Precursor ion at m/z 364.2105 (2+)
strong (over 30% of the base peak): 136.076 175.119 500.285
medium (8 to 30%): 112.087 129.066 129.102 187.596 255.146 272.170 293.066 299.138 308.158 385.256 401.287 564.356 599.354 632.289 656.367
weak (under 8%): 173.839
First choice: AGVDIPR (confidence 90%)
Modifications: none
Elemental formula: C31H54N10O10
Calculated monoisotopic mass: 726.4024 Da
Cleavages seen: 6 of 6
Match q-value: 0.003
Protein match: Small ribosomal subunit protein uS13 (rpsM, P20282)
Position in protein: 5-11
Taxon: Bacillus subtilis
Observed mass: 726.406 Da
Residues the ladder does not order: none
Explained peaks:
500.285	y4
175.119	y1
385.256	y3
255.146	y2-NH3
656.367	y6
129.066	b2
272.170	y2
599.354	y5
112.087	imm(R-NH3)

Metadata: The sample was taken from Bacillus subtilis subsp. subtilis str. 168. Sample conditions: strain: 168. The proteins had been digested by trypsin. Run on Q Exactive.